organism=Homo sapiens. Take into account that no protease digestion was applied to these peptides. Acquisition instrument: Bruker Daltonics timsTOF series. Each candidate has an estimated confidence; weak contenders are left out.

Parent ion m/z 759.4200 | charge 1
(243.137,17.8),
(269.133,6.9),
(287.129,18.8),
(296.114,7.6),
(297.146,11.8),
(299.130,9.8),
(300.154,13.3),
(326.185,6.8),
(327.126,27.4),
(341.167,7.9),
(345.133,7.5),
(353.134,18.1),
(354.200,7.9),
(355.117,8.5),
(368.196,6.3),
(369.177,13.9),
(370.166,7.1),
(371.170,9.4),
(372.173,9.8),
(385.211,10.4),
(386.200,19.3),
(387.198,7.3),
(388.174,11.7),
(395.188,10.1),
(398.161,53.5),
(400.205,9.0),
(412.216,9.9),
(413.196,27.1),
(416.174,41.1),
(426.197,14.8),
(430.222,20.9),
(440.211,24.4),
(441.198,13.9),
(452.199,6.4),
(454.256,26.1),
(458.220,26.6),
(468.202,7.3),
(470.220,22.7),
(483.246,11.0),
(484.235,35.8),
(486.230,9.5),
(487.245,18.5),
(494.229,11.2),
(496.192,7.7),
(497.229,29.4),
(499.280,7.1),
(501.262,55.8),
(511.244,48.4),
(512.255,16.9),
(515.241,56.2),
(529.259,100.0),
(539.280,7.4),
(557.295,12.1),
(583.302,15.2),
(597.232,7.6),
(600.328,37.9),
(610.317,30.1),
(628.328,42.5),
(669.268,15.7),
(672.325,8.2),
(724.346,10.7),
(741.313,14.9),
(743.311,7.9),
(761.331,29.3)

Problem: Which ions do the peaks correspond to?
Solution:
- 243.137: b2
- 287.129: internal GSAA
- 300.154: b3
- 345.133: internal EGSA
- 369.177: b4-H2O
- 430.222: a5
- 440.211: b5-H2O
- 458.220: b5
- 499.280: y6-H2O
- 501.262: a6
- 511.244: b6-H2O
- 512.255: b6-H2O 13C
- 529.259: b6
- 600.328: a7
- 610.317: b7-H2O
- 628.328: b7

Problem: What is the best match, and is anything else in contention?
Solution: LEGSAAVL (0.99)

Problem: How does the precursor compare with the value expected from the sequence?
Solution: The calculated m/z comes out at 759.4247, for an error of -6.2 ppm.

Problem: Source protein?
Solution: cAMP-dependent protein kinase type I-alpha regulatory subunit (PRKAR1A, P10644), residues 296 to 303.

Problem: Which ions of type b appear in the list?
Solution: b2, b3, b5, b6 and b7.